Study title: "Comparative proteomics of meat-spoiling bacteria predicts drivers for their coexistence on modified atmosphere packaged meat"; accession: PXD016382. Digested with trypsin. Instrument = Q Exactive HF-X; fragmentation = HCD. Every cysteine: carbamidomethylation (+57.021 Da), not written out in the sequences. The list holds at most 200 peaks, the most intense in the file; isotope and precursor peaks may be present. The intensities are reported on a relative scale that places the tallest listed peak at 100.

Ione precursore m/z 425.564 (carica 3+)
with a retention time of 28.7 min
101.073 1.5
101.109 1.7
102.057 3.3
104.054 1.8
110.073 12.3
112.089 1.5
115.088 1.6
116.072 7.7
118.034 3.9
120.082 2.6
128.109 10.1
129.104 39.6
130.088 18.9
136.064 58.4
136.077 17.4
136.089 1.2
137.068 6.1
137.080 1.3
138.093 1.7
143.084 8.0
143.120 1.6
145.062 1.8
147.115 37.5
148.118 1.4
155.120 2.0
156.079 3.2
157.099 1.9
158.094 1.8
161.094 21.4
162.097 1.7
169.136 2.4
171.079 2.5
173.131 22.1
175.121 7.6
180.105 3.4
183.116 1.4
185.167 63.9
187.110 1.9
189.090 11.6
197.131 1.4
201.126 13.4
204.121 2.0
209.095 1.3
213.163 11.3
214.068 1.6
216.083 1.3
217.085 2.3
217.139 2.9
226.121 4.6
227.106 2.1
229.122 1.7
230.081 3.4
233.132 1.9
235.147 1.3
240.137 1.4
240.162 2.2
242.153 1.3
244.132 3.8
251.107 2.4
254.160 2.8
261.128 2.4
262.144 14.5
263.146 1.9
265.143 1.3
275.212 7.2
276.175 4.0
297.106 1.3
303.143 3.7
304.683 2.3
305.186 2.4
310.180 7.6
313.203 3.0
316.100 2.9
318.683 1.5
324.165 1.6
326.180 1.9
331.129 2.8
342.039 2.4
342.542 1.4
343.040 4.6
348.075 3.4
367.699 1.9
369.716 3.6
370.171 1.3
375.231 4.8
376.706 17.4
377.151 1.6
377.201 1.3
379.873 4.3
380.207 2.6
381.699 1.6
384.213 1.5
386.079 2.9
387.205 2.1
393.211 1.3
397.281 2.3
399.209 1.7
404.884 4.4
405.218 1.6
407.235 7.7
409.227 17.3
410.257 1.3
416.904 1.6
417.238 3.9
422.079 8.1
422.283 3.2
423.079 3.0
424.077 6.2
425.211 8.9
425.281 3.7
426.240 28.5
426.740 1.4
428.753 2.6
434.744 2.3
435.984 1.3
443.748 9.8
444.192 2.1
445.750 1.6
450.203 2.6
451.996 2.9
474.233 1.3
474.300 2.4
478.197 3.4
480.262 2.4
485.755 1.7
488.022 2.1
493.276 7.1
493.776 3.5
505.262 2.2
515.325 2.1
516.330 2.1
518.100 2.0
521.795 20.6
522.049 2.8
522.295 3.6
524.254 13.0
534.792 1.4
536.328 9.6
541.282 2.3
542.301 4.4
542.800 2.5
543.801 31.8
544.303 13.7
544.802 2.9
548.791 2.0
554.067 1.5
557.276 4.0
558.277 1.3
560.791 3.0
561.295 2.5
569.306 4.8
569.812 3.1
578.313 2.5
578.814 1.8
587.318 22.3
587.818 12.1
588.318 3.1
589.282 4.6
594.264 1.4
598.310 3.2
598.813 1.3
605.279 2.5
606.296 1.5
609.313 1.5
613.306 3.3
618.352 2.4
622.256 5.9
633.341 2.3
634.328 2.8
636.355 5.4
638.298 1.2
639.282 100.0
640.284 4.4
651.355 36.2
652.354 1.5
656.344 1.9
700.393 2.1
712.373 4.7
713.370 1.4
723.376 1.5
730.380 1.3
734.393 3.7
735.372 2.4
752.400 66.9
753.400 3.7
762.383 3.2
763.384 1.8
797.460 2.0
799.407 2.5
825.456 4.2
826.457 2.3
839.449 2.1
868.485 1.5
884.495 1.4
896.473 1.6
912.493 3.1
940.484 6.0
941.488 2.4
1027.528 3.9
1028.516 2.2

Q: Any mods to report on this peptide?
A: None to report.

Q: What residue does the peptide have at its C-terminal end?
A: K = lysine.

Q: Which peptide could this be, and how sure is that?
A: TSTERPEVLDK, probability 99%

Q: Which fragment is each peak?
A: immonium K = 101.109 | immonium E = 102.057 | immonium R-NH3 = 112.089 | y1-H2O = 129.104 | y1-NH3 = 130.088 | y1 = 147.115 | y1 isotope = 148.118 | a2 = 161.094 | a2 isotope = 162.097 | b2-H2O = 171.079 | b2 = 189.090 | y2-H2O = 244.132 | y2 = 262.144 | y2 isotope = 263.146 | y3 = 375.231 | y7 2+ = 428.753 | y4 = 474.300 | y8 2+ = 493.276 | y8 2+ isotope = 493.776 | y9-H2O 2+ = 534.792 | y9 2+ = 543.801 | y9 2+ isotope = 544.303 | y9 2+ 2nd isotope = 544.802 | b5-H2O = 557.276 | b5-H2O isotope = 558.277 | y10-H2O 2+ = 578.313 | y10-H2O 2+ isotope = 578.814 | y10 2+ = 587.318 | y10 2+ isotope = 587.818 | y10 2+ 2nd isotope = 588.318 | y6 = 700.393

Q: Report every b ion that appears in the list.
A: b2.

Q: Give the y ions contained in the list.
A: y1, y2, y3, y4, y6, y7, y8, y9 and y10.

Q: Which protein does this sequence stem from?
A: UDP-N-acetylglucosamine 2-epimerase (Non-hydrolyzing) (wecB, A0AAW9JSX2, Carnobacterium maltaromaticum), residues 301 to 311.